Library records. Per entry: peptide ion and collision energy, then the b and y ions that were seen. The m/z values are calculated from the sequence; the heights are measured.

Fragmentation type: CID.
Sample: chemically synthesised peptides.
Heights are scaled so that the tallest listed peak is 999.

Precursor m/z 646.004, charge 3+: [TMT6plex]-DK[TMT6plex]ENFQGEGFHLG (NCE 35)
326.182 34 y3
345.197 23 b1
416.252 34 b3²⁺
473.251 34 y4
530.272 34 y5
546.808 34 b5²⁺
610.837 136 b6²⁺
617.778 34 y11²⁺
703.869 204 b8²⁺
716.336 23 y7
732.380 409 b9²⁺
796.407 45 y12²⁺
805.914 999 b10²⁺
844.395 11 y8
874.444 170 b11²⁺

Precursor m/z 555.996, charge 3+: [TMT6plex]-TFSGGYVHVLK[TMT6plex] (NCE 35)
331.218 10 b1
363.247 190 y4²⁺
376.276 240 y1
412.781 30 y5²⁺
489.360 879 y2
522.824 10 y7²⁺
539.780 999 b8²⁺
588.428 440 y3
589.314 619 b9²⁺
645.856 80 b10²⁺
679.361 70 b5
725.487 130 y4
842.425 170 b6
941.493 460 b7

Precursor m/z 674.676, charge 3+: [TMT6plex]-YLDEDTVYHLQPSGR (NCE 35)
232.140 18 y2
272.646 70 y5²⁺
393.234 53 b1
397.717 280 y7²⁺
416.225 579 y4
479.249 228 y8²⁺
506.318 35 b2
544.284 491 y5
579.307 315 y10²⁺
621.345 473 b3
636.820 315 y11²⁺
657.368 999 y6
683.330 456 b9²⁺
701.341 123 y12²⁺
739.872 631 b10²⁺
750.387 123 b4
758.855 53 y13²⁺
794.427 526 y7
803.901 579 b11²⁺
865.414 456 b5
895.944 18 b13²⁺
924.454 263 b14²⁺
957.490 228 y8
966.462 210 b6
1056.558 35 y9
1065.530 315 b7
1228.594 333 b8

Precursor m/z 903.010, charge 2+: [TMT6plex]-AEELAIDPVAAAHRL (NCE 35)
301.207 20 b1
430.250 40 b2
531.806 20 y10²⁺
559.292 90 b3
567.336 10 y5
638.373 20 y6
672.377 120 b4
743.414 160 b5
752.910 10 y14²⁺
834.494 999 y8
837.462 110 b14²⁺
856.498 100 b6
949.521 60 y9
971.525 749 b7
1062.605 40 y10
1133.643 50 y11
1167.646 10 b9
1246.727 40 y12
1309.720 10 b11
1375.769 20 y13
1380.757 20 b12
1504.812 20 y14

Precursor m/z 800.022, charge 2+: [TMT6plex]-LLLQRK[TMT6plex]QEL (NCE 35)
343.254 190 b1
456.338 220 b2
569.422 160 b3
572.356 40 y7²⁺
605.924 90 b6²⁺
628.898 100 y8²⁺
669.953 380 b7²⁺
697.481 120 b4
734.474 999 b8²⁺
746.461 190 y4
853.582 110 b5
902.562 100 y5
1030.621 120 y6
1143.705 180 y7
1210.840 10 b6
1256.789 210 y8

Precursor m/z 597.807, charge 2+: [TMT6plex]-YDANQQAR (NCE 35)
175.119 50 y1
246.156 20 y2
374.215 40 y3
393.234 140 b1
401.694 10 y7²⁺
502.273 60 y4
508.260 999 b2
579.298 350 b3
616.316 50 y5
687.353 989 y6
693.341 160 b4
802.380 230 y7
821.399 160 b5
949.458 170 b6
1020.495 160 b7

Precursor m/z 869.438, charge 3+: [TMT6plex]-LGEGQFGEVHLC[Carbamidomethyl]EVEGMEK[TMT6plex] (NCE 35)
343.254 159 b1
376.276 492 y1
400.276 58 b2
411.715 14 y5²⁺
461.249 14 y6²⁺
505.318 275 y2
525.771 29 y7²⁺
529.318 159 b3
605.786 29 y8²⁺
636.359 217 y3
642.333 43 b10²⁺
662.328 72 y9²⁺
693.380 927 y4
698.875 507 b11²⁺
714.398 304 b5
730.857 319 y10²⁺
780.392 869 y11²⁺
822.423 796 y5
843.411 565 b13²⁺
844.913 825 y12²⁺
861.467 101 b6
892.946 811 b14²⁺
918.488 188 b7
921.491 420 y6
946.958 58 y14²⁺
957.467 999 b15²⁺
1010.987 43 y15²⁺
1047.531 724 b8
1050.534 275 y7
1051.498 492 b17²⁺
1104.019 43 y17²⁺
1116.019 130 b18²⁺
1132.530 174 y18²⁺
1146.599 767 b9
1210.565 709 y8
1283.658 116 b10
1323.649 333 y9
1396.742 145 b11
1460.708 87 y10

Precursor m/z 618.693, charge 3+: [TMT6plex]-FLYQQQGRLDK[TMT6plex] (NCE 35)
376.276 500 y1
377.239 200 b1
473.288 300 y6²⁺
490.323 200 b2
491.303 200 y2
537.317 400 y7²⁺
601.346 200 y8²⁺
604.387 300 y3
625.846 100 b8²⁺
653.386 200 b3
682.878 300 y9²⁺
739.420 999 y10²⁺
781.445 200 b4
817.509 200 y5

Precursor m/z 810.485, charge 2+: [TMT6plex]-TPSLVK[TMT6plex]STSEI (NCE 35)
331.218 320 b1
496.795 10 y7²⁺
515.303 40 b3
542.860 180 b6²⁺
586.376 120 b7²⁺
628.387 120 b4
636.900 170 b8²⁺
645.379 120 y10²⁺
680.416 170 b9²⁺
727.455 120 b5
744.937 999 b10²⁺
893.514 220 y6
992.583 130 y7
1084.713 20 b6
1105.667 50 y8
1192.699 40 y9
1272.793 20 b8
1289.751 879 y10

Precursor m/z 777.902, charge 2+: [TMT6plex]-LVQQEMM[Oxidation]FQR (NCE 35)
303.178 60 y2
343.254 709 b1
442.323 649 b2
450.246 130 y3
557.244 20 y8²⁺
570.381 500 b3
597.281 80 y4
606.779 80 y9²⁺
698.440 340 b4
728.322 659 y5
827.482 999 b5
857.364 150 y6
958.523 400 b6
985.423 290 y7
1105.558 280 b7
1113.482 450 y8
1212.550 609 y9
1252.627 180 b8
1380.685 250 b9

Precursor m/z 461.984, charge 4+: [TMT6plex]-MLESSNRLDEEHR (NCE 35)
156.593 30 y2²⁺
175.119 50 y1
221.114 40 y3²⁺
285.635 60 y4²⁺
312.178 100 y2
343.149 20 y5²⁺
356.844 20 y8³⁺
361.211 190 b1
385.855 70 y9³⁺
399.691 20 y6²⁺
414.866 430 y10³⁺
441.220 80 y3
474.295 390 b2
477.741 30 y7²⁺
495.574 20 y12³⁺
524.276 20 b7²⁺
534.763 200 y8²⁺
557.605 30 b12³⁺
570.263 50 y4
578.279 390 y9²⁺
580.818 20 b8²⁺
603.337 260 b3
621.795 999 y10²⁺
638.332 180 b9²⁺
685.290 30 y5
686.316 130 y11²⁺
690.369 30 b4
702.853 170 b10²⁺
742.858 10 y12²⁺
767.374 40 b11²⁺